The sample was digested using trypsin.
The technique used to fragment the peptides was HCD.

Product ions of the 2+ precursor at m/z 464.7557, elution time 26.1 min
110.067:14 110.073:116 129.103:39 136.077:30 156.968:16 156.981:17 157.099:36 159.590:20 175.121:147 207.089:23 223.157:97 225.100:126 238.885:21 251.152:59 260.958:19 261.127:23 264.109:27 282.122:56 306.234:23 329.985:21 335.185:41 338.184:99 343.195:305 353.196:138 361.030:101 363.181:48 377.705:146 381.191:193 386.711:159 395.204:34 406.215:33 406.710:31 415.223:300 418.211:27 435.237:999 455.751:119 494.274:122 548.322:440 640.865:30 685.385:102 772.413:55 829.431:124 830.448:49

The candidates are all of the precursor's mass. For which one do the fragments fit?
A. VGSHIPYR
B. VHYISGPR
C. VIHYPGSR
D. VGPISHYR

VGSHIPYR (A).

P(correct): 99%
Matched peaks: imm H 110.073 | a2 129.103 | imm Y 136.077 | b2 157.099 | y1 175.121 | internal SH-18 207.089 | internal HI-28 223.157 | internal SH 225.100 | internal HI 251.152 | internal PY 261.127 | internal GSH-18 264.109 | internal GSH 282.122 | y2 338.184 | y5^2+ 343.195 | a4 353.196 | b4-18 363.181 | y6-18^2+ 377.705 | b4 381.191 | y6^2+ 386.711 | internal GSHI 395.204 | y7-18^2+ 406.215 | y7-17^2+ 406.710 | y7^2+ 415.223 | y3-17 418.211 | y3 435.237 | precursor-18^2+ 455.751 | b5 494.274 | y4 548.322 | y5 685.385 | y6 772.413 | y7 829.431